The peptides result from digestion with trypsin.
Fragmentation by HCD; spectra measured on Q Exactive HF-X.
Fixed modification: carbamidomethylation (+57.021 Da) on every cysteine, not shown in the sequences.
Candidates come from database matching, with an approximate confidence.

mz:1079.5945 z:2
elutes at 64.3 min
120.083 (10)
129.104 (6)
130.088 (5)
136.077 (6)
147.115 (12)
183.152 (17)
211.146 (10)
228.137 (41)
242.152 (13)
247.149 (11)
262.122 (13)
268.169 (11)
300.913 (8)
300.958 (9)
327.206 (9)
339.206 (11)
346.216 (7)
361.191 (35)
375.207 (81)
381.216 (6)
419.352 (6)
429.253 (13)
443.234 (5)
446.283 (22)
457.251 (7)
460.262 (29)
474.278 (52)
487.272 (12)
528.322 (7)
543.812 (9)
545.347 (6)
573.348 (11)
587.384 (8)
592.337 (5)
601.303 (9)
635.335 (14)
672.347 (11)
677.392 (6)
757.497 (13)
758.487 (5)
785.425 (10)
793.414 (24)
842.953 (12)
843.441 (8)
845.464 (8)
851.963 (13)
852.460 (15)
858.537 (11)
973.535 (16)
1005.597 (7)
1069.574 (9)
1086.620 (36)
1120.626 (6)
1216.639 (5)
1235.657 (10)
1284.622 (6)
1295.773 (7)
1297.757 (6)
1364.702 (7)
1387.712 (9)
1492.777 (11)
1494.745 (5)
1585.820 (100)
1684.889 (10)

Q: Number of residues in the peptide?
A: A total of 20 residues.

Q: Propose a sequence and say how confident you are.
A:
  INFVVPTGNFGNILAGYYAK (good)

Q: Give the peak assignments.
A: 147.115 y1; 381.216 y3; 601.303 y5; 672.347 y6; 785.425 y7; 1069.574 y10; 1216.639 y11; 1387.712 y13; 1585.820 y15; 793.414 y15(2+); 1684.889 y16; 842.953 y16(2+); 228.137 b2; 375.207 b3; 474.278 b4; 573.348 b5; 129.104 y1-H2O; 130.088 y1-NH3; 457.251 b4-NH3; 446.283 a4; 545.347 a5; 242.152 int LAG; 247.149 int FV; 262.122 int NF; 346.216 int FVV; 361.191 int NFV; 460.262 int NFVV; 120.083 immonium F; 136.077 immonium Y

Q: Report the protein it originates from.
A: Threonine synthase (thrC, A0AAW9K2K4, Carnobacterium maltaromaticum), residues 260 to 279.

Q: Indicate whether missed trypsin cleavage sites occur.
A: No site was missed.

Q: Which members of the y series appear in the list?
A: y1, y3, y5, y6, y7, y10, y11, y13, y15 and y16.